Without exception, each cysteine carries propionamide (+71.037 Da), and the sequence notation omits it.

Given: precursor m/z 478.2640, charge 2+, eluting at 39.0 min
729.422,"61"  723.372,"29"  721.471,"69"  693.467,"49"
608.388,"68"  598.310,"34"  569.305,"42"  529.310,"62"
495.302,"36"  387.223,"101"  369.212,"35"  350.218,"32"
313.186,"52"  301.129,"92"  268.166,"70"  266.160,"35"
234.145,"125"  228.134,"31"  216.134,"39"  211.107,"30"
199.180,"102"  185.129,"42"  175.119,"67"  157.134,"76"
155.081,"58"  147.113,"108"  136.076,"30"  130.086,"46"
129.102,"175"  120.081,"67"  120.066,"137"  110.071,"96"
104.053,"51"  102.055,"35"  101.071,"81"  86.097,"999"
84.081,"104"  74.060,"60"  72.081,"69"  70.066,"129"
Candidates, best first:
* ALQAGQPGLT (very strong, 99%)
Modifications: none | Bonds covered: 5 of 9 | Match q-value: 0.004 | Protein match: 11-beta-hydroxysteroid dehydrogenase type 2 (HSD11B2, O77667) | Location: 375-384 | Termini: one end was not made by the enzyme | Order not fixed by the main ion series: A1-L2, A4-Q6, P7-G8
Annotated peaks: immonium P (70.066), immonium T (74.060), immonium L/I (86.097), immonium Q (101.071), y1-H2O (102.055), y1 (120.066), PG internal (155.081), a2 (157.134), b2 (185.129), PGL internal (268.166), b3 (313.186), y4-H2O (369.212), y4 (387.223), b6 (569.305), b8 (723.372)

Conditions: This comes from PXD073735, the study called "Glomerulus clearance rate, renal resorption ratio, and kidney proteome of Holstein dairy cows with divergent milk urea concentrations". The sample was sourced from Bos taurus. Sample details: strain: German Holstein; material: kidney cortex and medulla; medium: total mixed ration, 15% crude protein. Digestion protease: trypsin. The measurements were made on Q Exactive HF.